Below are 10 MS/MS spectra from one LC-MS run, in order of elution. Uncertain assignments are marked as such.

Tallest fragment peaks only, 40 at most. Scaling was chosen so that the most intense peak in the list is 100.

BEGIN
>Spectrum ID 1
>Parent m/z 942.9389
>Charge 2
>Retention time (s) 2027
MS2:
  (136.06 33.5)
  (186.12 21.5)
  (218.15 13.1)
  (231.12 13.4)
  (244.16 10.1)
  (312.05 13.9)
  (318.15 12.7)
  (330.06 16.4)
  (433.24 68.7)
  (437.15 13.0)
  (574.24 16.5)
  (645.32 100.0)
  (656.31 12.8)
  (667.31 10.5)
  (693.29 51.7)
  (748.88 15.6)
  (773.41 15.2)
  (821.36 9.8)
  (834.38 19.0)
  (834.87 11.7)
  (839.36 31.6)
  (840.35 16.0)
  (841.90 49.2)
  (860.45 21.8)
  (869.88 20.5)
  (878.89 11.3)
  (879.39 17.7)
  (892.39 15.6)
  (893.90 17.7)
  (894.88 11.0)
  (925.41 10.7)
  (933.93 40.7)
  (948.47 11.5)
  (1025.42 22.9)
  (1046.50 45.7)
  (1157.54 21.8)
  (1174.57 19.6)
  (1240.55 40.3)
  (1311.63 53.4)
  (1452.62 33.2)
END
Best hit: SDGEGKHQGESKPDSQAK [99%]
Mods: none
Theoretical neutral mass: 1883.8609 Da
Protein: Transcription elongation factor A like 3 (Tceal6, M0RBL8)
Protein positions: 70-87
Observed mass: 1883.863 Da
Fragment annotation: 218.15 is y2, 433.24 is y4, 645.32 is y6, 773.41 is y7, 860.45 is y8, 1046.50 is y10, 1174.57 is y11, 1311.63 is y12, 656.31 is y12²⁺, 748.88 is y14²⁺, 841.90 is y16²⁺, 574.24 is b6, 839.36 is b8, 1025.42 is b10, 1240.55 is b12, 1452.62 is b14, 869.88 is b17²⁺, 1157.54 is y11-NH3, 693.29 is b7-H2O, 821.36 is b8-H2O, 933.93 is precursor-H2O²⁺, 186.12 is internal-GK

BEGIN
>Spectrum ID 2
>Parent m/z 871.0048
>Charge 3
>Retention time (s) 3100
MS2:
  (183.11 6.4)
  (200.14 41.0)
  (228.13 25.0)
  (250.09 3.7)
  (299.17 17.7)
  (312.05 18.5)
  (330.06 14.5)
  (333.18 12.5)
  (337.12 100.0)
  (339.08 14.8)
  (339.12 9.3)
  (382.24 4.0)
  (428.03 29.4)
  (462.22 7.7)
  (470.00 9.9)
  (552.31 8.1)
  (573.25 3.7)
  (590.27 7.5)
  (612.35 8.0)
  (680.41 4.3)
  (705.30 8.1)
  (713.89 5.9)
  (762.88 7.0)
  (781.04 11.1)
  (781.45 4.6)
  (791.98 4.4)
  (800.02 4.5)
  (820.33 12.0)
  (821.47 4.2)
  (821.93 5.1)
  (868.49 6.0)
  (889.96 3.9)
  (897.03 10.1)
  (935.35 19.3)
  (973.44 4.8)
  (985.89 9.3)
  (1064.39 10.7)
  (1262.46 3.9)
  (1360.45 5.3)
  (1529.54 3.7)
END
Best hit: NLAKPGVTSTS[+79.9663]DS[+79.9663]EEDDDQEGEK [50%]; else NLAKPGVTST[+79.9663]SDS[+79.9663]EEDDDQEGEK [30%]; else NLAKPGVTST[+79.9663]S[+79.9663]DSEEDDDQEGEK [10%]; else NLAKPGVTS[+79.9663]TSDS[+79.9663]EEDDDQEGEK [5%]
Protein: PC4 and SFRS1-interacting protein (Psip1, Q812D1)
Protein positions: 262-284
Observed mass: 2609.993 Da
Fragment annotation under the best match: 333.18 is y3, 462.22 is y4, 590.27 is y5, 705.30 is y6, 820.33 is y7, 935.35 is y8, 1064.39 is y9, 228.13 is b2, 299.17 is b3, 680.41 is b7, 781.45 is b8, 868.49 is b9, 573.25 is y5-NH3, 1262.46 is y11-H3PO4, 200.14 is a2, 382.24 is internal-KPGV

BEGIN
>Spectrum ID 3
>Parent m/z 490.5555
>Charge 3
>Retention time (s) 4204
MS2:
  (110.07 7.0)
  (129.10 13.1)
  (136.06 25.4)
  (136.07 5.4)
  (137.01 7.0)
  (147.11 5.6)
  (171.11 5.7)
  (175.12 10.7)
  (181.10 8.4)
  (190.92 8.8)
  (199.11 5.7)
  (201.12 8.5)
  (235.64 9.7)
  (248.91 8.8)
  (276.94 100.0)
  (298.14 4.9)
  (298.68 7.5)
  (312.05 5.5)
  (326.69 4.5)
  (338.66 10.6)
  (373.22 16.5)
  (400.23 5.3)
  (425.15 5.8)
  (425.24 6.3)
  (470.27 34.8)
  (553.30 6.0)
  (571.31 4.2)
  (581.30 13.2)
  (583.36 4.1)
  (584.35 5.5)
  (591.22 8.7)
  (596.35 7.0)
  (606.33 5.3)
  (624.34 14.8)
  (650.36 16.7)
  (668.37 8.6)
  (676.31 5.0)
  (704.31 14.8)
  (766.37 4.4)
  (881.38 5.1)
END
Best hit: SRT[+79.9663]PS[+79.9663]LPTPPTR [35%]; else S[+79.9663]RTPS[+79.9663]LPTPPTR [30%]; else SRT[+79.9663]PSLPT[+79.9663]PPTR [15%]; else S[+79.9663]RTPSLPT[+79.9663]PPTR [10%]
Observed mass: 1468.645 Da
Fragment annotation under the best match: 175.12 is y1, 373.22 is y3, 470.27 is y4, 235.64 is y4²⁺, 571.31 is y5, 668.37 is y6, 425.15 is b3, 553.30 is y5-H2O, 650.36 is y6-H2O, 591.22 is b5-H3PO4, 704.31 is b6-H3PO4

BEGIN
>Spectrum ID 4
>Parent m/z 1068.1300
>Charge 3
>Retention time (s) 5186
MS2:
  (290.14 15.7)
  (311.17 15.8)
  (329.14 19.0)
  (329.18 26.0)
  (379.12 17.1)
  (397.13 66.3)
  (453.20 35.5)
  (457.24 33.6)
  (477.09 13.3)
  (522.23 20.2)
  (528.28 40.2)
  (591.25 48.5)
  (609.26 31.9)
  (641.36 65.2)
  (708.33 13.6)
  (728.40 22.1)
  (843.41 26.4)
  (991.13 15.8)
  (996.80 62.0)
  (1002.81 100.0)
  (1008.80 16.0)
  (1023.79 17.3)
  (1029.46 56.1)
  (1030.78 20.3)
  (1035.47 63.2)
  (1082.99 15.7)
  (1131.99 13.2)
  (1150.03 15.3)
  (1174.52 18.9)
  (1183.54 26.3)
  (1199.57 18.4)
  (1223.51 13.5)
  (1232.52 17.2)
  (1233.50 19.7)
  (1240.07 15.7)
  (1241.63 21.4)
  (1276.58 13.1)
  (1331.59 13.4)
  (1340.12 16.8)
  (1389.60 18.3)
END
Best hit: KAEGAALSNATGAVES[+79.9663]TSQAGDRGSVSS[+79.9663]YDR [20%]; else KAEGAALSNATGAVESTSQAGDRGS[+79.9663]VSS[+79.9663]YDR [20%]; else KAEGAALSNATGAVESTS[+79.9663]QAGDRGSVSS[+79.9663]YDR [20%]; else KAEGAALSNATGAVEST[+79.9663]SQAGDRGSVSS[+79.9663]YDR [10%]
Observed mass: 3201.368 Da
Fragment annotation under the best match: 290.14 is y2, 453.20 is y3, 329.18 is b3, 457.24 is b5, 528.28 is b6, 641.36 is b7, 728.40 is b8, 1241.63 is b14, 522.23 is y4-H3PO4, 609.26 is y5-H3PO4, 708.33 is y6-H3PO4, 1131.99 is y22-H3PO4²⁺, 1232.52 is y24-H3PO4²⁺, 311.17 is b3-H2O, 1199.57 is b26-H3PO4²⁺, 1035.47 is precursor-H3PO4³⁺, 329.14 is internal-AEGA

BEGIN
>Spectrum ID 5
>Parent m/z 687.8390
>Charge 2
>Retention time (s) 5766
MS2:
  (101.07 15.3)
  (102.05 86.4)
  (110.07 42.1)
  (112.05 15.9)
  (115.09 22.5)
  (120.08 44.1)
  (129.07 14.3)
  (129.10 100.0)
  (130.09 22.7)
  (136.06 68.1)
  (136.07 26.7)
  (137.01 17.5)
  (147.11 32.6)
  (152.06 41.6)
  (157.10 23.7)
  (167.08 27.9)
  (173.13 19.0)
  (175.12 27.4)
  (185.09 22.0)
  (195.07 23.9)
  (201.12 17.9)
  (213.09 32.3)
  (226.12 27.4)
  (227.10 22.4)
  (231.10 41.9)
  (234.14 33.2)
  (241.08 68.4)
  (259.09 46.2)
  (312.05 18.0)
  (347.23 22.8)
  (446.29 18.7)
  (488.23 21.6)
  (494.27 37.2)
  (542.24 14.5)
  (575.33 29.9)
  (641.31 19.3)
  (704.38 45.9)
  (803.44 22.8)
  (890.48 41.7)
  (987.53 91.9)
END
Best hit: EEEPSVEEVLSK [99%]
Mods: none
Theoretical neutral mass: 1373.6562 Da
Protein: Adducin 2 (Add2, F8WFS9)
Protein positions: 652-663
Observed mass: 1373.663 Da
Fragment annotation: 147.11 is y1, 234.14 is y2, 347.23 is y3, 446.29 is y4, 575.33 is y5, 704.38 is y6, 803.44 is y7, 890.48 is y8, 987.53 is y9, 494.27 is y9²⁺, 259.09 is b2, 129.10 is y1-H2O, 130.09 is y1-NH3, 241.08 is b2-H2O, 102.05 is a1, 231.10 is a2, 157.10 is internal-PS-CO, 167.08 is internal-PS-H2O, 173.13 is internal-LS-CO, 185.09 is internal-PS, 201.12 is internal-LS, 227.10 is internal-EP, 542.24 is internal-PSVEE, 641.31 is internal-PSVEEV

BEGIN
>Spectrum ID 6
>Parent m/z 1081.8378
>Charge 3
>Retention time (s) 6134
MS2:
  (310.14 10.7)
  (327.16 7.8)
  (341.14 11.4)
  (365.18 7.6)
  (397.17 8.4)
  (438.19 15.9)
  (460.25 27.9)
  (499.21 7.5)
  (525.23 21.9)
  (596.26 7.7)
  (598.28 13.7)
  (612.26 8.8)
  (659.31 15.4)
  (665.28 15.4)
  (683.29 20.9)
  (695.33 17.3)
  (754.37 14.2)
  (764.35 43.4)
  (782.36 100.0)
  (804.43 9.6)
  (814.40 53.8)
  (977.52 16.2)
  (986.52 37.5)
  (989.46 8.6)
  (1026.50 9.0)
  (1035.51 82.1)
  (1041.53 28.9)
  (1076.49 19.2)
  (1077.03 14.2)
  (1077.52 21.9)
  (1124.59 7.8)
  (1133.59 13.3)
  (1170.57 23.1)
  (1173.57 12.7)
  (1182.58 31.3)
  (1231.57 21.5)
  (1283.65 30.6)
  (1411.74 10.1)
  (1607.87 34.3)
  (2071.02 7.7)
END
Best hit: SPPDQSAVPNT[+79.9663]PPST[+79.9663]PVKLEGGLPQEPTSR [65%]; else SPPDQSAVPNT[+79.9663]PPS[+79.9663]TPVKLEGGLPQEPTSR [30%]
Protein: Alpha-adducin (Add1, Q63028)
Protein positions: 600-629
Observed mass: 3242.492 Da
Fragment annotation under the best match: 460.25 is y4, 814.40 is y7, 1041.53 is y10, 1170.57 is y11, 1283.65 is y12, 1411.74 is y13, 1607.87 is y15, 804.43 is y15²⁺, 1035.51 is y19²⁺, 1231.57 is y22²⁺, 397.17 is b4, 525.23 is b5, 612.26 is b6, 683.29 is b7, 782.36 is b8, 986.52 is y19-H3PO4²⁺, 1026.50 is y19-H2O²⁺, 1077.03 is y20-H3PO4²⁺, 1182.58 is y22-H3PO4²⁺, 665.28 is b7-H2O, 764.35 is b8-H2O, 1076.49 is b11-H3PO4, 754.37 is a8, 310.14 is internal-PPD, 341.14 is internal-PDQ, 438.19 is internal-PPDQ, 499.21 is internal-PDQSA, 596.26 is internal-PPDQSA, 598.28 is internal-PDQSAV

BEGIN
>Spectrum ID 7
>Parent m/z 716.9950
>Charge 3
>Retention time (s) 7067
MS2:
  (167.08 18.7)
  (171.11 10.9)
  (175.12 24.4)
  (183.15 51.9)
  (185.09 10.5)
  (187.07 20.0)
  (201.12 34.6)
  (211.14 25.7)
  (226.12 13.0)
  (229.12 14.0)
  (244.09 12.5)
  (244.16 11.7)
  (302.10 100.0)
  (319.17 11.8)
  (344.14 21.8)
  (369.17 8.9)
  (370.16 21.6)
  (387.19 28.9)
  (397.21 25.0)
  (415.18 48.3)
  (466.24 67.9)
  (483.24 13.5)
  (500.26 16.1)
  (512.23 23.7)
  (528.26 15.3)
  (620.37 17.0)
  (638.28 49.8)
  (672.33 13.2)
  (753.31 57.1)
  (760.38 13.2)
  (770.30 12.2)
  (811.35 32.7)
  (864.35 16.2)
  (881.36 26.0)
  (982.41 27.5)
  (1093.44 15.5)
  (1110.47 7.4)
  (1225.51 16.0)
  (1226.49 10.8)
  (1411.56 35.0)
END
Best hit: ADDLLPLGEDQTQDGDFGSR [99%]
Mods: none
Theoretical neutral mass: 2147.9607 Da
Protein: U4/U6.U5 tri-snRNP-associated protein 1 (Sart1, Q5XIW8)
Protein positions: 420-439
Observed mass: 2147.963 Da
Fragment annotation: 175.12 is y1, 319.17 is y3, 466.24 is y4, 638.28 is y6, 753.31 is y7, 881.36 is y8, 982.41 is y9, 1110.47 is y10, 1225.51 is y11, 1411.56 is y13, 811.35 is y15²⁺, 187.07 is b2, 302.10 is b3, 415.18 is b4, 528.26 is b5, 864.35 is y8-NH3, 1093.44 is y10-NH3, 387.19 is a4, 500.26 is a5, 171.11 is internal-LG, 183.15 is internal-LP-CO, 201.12 is internal-DL-CO, 211.14 is internal-LP, 229.12 is internal-DL, 244.09 is internal-DQ, 344.14 is internal-DDL, 397.21 is internal-PLGE, 512.23 is internal-PLGED

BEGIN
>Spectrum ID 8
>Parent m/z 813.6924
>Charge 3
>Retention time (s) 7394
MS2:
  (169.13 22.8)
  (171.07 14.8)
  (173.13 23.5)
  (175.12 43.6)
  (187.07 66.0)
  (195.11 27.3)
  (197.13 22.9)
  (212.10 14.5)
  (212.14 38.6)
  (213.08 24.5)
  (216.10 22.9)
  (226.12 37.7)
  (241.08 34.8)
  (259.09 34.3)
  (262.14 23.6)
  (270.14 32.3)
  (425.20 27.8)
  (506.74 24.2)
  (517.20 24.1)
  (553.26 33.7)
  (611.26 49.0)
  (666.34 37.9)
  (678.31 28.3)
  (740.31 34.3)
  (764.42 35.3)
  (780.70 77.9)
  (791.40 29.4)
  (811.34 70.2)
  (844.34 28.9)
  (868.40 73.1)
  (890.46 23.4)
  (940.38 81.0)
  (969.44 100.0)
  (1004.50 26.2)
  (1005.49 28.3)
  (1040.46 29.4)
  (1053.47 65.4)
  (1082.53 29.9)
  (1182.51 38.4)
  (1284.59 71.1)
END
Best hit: QGFSDKES[+79.9663]PVSDLTSDLYQDK [60%]; else QGFS[+79.9663]DKESPVSDLTSDLYQDK [25%]
Protein: Microtubule-associated protein 1B (Map1b, P15205)
Protein positions: 1429-1449
Observed mass: 2438.055 Da
Fragment annotation under the best match: 262.14 is y2, 553.26 is y4, 666.34 is y5, 868.40 is y7, 969.44 is y8, 1082.53 is y9, 1284.59 is y11, 517.20 is b5-H2O

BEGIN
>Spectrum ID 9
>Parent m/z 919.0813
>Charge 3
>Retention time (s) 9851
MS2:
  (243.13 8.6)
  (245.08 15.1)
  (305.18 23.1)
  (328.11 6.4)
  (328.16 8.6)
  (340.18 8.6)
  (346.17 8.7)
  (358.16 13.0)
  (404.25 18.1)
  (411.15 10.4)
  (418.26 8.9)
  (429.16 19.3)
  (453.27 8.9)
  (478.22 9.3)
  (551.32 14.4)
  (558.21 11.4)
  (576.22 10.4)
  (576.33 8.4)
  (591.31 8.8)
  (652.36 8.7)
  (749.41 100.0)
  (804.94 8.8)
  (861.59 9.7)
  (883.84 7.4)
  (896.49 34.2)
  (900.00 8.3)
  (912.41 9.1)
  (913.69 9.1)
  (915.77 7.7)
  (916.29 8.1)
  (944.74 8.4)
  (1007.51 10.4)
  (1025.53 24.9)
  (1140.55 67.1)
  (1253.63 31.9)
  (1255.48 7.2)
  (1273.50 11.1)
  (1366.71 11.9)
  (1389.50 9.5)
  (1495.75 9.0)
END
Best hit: ESETFSDSS[+79.9663]PIEIIDEFPTFVSAK [65%]; else ESETFSDS[+79.9663]SPIEIIDEFPTFVSAK [15%]; else ES[+79.9663]ETFSDSSPIEIIDEFPTFVSAK [5%]; else ESETFS[+79.9663]DSSPIEIIDEFPTFVSAK [5%]
Protein: Reticulon-4 (Rtn4, Q9JK11)
Protein positions: 829-852
Observed mass: 2754.222 Da
Fragment annotation under the best match: 305.18 is y3, 404.25 is y4, 551.32 is y5, 652.36 is y6, 749.41 is y7, 896.49 is y8, 1025.53 is y9, 1140.55 is y10, 1253.63 is y11, 1366.71 is y12, 1495.75 is y13, 1389.50 is b12, 1007.51 is y9-H2O, 328.11 is b3-H2O, 429.16 is b4-H2O, 576.22 is b5-H2O, 243.13 is internal-IE, 245.08 is internal-DE, 328.16 is internal-FPT-H2O, 340.18 is internal-PIE, 346.17 is internal-FPT, 358.16 is internal-IDE, 453.27 is internal-PIEI

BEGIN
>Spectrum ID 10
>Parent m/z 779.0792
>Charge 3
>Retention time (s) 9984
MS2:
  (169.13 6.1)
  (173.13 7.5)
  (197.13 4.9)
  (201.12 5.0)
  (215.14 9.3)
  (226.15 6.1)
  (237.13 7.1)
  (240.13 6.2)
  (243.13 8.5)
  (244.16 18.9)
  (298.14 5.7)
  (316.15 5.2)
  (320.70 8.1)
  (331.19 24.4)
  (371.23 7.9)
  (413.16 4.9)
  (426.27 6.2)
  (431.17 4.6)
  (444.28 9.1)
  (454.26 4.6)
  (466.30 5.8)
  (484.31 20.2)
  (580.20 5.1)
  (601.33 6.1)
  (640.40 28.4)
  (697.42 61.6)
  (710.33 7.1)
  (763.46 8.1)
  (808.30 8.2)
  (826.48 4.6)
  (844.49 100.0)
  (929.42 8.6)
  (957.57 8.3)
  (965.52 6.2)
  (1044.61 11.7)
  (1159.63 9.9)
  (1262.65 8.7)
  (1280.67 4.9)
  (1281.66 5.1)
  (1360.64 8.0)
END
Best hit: IEKLPS[+79.9663]ISDLDSIFGPVLSPK [65%]; else IEKLPSIS[+79.9663]DLDSIFGPVLSPK [35%]
Observed mass: 2334.216 Da
Fragment annotation under the best match: 244.16 is y2, 331.19 is y3, 444.28 is y4, 640.40 is y6, 320.70 is y6²⁺, 697.42 is y7, 844.49 is y8, 957.57 is y9, 1044.61 is y10, 1159.63 is y11, 243.13 is b2, 371.23 is b3, 484.31 is b4, 226.15 is y2-H2O, 426.27 is y4-H2O, 826.48 is y8-H2O, 466.30 is b4-H2O, 763.46 is b7-H3PO4, 965.52 is b9-H3PO4, 1280.67 is b12-H3PO4, 1360.64 is b12-H2O, 215.14 is a2, 169.13 is internal-PV-CO, 173.13 is internal-IS-CO, 197.13 is internal-PV, 201.12 is internal-IS, 298.14 is internal-ISD-H2O, 316.15 is internal-ISD, 431.17 is internal-SDLD, 580.20 is internal-PS[+79.9663]ISD

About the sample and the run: Species in the dataset: Macaca mulatta and Rattus norvegicus. Proteolysis: trypsin. Instrument for these spectra: Q Exactive.